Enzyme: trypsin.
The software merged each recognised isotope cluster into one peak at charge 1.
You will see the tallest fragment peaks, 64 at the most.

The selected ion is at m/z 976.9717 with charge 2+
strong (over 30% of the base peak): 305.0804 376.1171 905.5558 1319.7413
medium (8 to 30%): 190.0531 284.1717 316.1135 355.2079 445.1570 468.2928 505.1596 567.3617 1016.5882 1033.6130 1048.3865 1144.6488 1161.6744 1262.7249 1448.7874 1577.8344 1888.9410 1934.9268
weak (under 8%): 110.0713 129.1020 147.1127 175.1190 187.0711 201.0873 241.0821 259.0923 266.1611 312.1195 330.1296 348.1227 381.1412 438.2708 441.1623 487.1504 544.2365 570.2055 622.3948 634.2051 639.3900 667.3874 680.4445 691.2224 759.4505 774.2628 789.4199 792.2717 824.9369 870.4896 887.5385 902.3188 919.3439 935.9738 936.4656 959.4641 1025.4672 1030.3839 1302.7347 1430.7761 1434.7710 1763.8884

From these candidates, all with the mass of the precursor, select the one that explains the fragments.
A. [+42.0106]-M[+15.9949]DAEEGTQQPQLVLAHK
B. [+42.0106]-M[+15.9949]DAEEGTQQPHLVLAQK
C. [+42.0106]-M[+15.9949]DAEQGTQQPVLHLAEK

Candidate A: [+42.0106]-M[+15.9949]DAEEGTQQPQLVLAHK. The number of matched b and y ions is 24 for A, 19 for B and 11 for C.

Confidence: 0.99
Fragment ions: 110.0713: imm(H); 129.1020: y1-H2O; 147.1127: y1; 187.0711: internal-DA; 190.0531: b1; 201.0873: internal-AE; 241.0821: b2-CH4SO; 259.0923: internal-EE; 266.1611: y2-H2O; 284.1717: y2; 305.0804: b2; 312.1195: b3-CH4SO; 316.1135: internal-DAE; 330.1296: internal-AEE; 348.1227: a3; 355.2079: y3; 376.1171: b3; 438.2708: internal-PQLV; 441.1623: b4-CH4SO; 445.1570: internal-DAEE; 468.2928: y4; 487.1504: b4-H2O; 505.1596: b4; 567.3617: y5; 570.2055: b5-CH4SO; 622.3948: internal-PQLVLA; 634.2051: b5; 680.4445: y6; 691.2224: b6; 774.2628: b7-H2O; 789.4199: y14²⁺; 792.2717: b7; 824.9369: y15²⁺; 902.3188: b8-H2O; 905.5558: y8; 1016.5882: y9-NH3; 1030.3839: b9-H2O; 1033.6130: y9; 1048.3865: b9; 1144.6488: y10-NH3; 1161.6744: y10; 1262.7249: y11; 1319.7413: y12; 1430.7761: y13-H2O; 1448.7874: y13; 1577.8344: y14; 1763.8884: y16